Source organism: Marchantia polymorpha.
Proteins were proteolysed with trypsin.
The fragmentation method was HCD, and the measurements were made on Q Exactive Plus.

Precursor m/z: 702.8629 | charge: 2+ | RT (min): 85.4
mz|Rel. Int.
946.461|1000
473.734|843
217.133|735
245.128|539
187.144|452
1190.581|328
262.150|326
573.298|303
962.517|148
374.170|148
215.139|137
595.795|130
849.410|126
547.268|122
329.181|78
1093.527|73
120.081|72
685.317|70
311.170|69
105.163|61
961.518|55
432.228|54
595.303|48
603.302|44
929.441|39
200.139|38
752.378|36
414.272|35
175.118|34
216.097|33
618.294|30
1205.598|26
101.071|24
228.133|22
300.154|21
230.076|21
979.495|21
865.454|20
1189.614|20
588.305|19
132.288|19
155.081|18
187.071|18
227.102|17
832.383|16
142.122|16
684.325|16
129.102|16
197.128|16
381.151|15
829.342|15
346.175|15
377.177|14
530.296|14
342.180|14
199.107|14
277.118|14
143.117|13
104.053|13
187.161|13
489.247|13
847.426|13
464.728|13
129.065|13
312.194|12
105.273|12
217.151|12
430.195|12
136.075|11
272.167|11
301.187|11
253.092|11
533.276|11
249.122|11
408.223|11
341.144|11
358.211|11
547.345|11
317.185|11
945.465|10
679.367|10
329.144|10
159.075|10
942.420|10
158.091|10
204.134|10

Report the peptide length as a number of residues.
12 amino acid residues.

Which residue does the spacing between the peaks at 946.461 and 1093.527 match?
Spacing 147.066 -> phenylalanine (F), residue mass 147.068.

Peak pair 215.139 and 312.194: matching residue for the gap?
Taking the difference yields 97.055, in agreement with proline (P), residue mass 97.053.

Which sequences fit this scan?
TIPFPFEPVDSR, very strong

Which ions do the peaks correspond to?
120.081 imm. F, 158.091 y1-NH3, 175.118 y1, 187.144 a2, 197.128 b2-H2O, 199.107 internal EP-CO, 215.139 b2, 217.133 internal PF-CO, 227.102 internal EP, 245.128 internal PF, 249.122 internal FE-CO, 262.150 y2, 277.118 internal FE, 312.194 b3, 342.180 internal PFP, 358.211 internal IPF, 374.170 internal PFE, 377.177 y3, 464.728 y8-H2O(2+), 473.734 y8(2+), 489.247 internal PFPF, 547.268 y9(2+), 573.298 y5, 595.795 y10(2+), 618.294 internal PFPFE, 684.325 y6-H2O, 685.317 y6-NH3, 832.383 y7-NH3, 849.410 y7, 929.441 y8-NH3, 946.461 y8, 1093.527 y9, 1190.581 y10
Another precursor seems to contribute: ITNIPFLATPMGK, charge 2, m/z 701.90; its peaks: 204.134 y2, 329.181 b3, 432.228 y4, 533.276 y5, 961.518 y9